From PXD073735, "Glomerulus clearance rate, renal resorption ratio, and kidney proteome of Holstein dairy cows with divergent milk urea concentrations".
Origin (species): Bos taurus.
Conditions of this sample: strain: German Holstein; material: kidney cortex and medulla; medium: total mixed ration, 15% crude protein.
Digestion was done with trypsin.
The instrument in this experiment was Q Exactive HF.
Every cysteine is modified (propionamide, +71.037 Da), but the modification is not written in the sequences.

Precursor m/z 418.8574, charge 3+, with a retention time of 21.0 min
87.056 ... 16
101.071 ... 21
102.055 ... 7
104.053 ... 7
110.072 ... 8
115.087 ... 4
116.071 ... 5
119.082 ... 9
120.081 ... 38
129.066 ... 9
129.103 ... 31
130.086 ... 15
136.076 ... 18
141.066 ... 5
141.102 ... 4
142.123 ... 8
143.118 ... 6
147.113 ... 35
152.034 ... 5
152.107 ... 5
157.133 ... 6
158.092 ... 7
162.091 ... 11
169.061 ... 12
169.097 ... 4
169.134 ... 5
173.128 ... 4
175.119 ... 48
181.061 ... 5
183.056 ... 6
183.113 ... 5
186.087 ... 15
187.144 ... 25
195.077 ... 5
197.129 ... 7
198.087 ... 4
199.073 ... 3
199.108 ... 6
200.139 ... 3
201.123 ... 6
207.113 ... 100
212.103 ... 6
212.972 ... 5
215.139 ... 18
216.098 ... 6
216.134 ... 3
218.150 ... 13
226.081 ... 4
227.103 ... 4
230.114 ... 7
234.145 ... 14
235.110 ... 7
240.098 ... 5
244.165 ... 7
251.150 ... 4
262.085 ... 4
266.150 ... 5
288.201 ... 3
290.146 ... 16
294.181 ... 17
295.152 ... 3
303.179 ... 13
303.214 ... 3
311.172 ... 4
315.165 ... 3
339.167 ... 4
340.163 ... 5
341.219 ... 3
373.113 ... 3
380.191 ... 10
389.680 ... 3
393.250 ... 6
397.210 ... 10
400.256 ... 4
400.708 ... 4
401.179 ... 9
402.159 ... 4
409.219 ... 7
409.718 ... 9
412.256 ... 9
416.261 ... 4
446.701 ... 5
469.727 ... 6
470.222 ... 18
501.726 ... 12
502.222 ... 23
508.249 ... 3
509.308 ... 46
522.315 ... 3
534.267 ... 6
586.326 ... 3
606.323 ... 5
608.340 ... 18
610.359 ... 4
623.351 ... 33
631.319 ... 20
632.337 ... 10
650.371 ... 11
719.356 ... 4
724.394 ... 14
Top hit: SFQNM[+15.9949]PHYSK
Chance of being right: 99%
Modified residues: oxidation on M5
Theoretical neutral mass: 1253.5499 Da
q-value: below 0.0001
Protein match: Solute carrier family 15 member 2 (SLC15A2, A0ABI0NZN6)
Position in protein: 445-454
Neutral mass: 1253.550 Da
Annotated peaks:
mz,ion
87.056,N immonium
101.071,Q immonium
104.053,M immonium
110.072,H immonium
120.081,F immonium
129.103,y1-H2O
130.086,y1-NH3
136.076,Y immonium
147.113,y1
199.108,y3++
207.113,a2
216.134,y2-H2O
234.145,y2
235.110,b2
389.680,y6++
397.210,y3
446.701,y7++
501.726,y8-H2O++
502.222,y8-NH3++
534.267,y4
631.319,y5